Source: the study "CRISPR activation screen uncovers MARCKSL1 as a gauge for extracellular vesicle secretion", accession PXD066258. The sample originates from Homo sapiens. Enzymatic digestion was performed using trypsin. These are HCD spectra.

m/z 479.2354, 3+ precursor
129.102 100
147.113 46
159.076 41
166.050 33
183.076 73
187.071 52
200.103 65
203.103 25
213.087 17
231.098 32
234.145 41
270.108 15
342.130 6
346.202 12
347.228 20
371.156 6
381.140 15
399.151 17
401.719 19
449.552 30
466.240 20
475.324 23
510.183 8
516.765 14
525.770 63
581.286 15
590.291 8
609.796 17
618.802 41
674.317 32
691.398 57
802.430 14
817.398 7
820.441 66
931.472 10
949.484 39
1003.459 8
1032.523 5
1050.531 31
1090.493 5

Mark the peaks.
147.113: y1
234.145: y2
347.228: y3
475.324: y4
691.398: y6
346.202: y6²⁺
820.441: y7
949.484: y8
1050.531: y9
525.770: y9²⁺
590.291: y10²⁺
618.802: y11²⁺
200.103: b2
129.102: y1-H2O
802.430: y7-H2O
401.719: y7-H2O²⁺
931.472: y8-H2O
466.240: y8-H2O²⁺
1032.523: y9-H2O
516.765: y9-H2O²⁺
581.286: y10-H2O²⁺
609.796: y11-H2O²⁺
674.317: y12-NH3²⁺
183.076: b2-NH3
159.076: int. GE-CO
187.071: int. GE
203.103: int. ET-CO
213.087: int. ET-H2O
231.098: int. ET

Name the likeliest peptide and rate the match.
1. AQGETEESEKLSK, probability 99%

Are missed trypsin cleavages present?
1 skipped, after K10.

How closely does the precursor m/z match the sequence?
The mass error is +0.4 ppm, as the calculated m/z is 479.2352.

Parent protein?
Mediator of RNA polymerase II transcription subunit 1 (MED1, Q15648), residues 3 to 15.

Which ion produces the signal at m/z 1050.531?
It is y9 at m/z 1050.531: the last 9 residues (TEESEKLSK), charge 1+.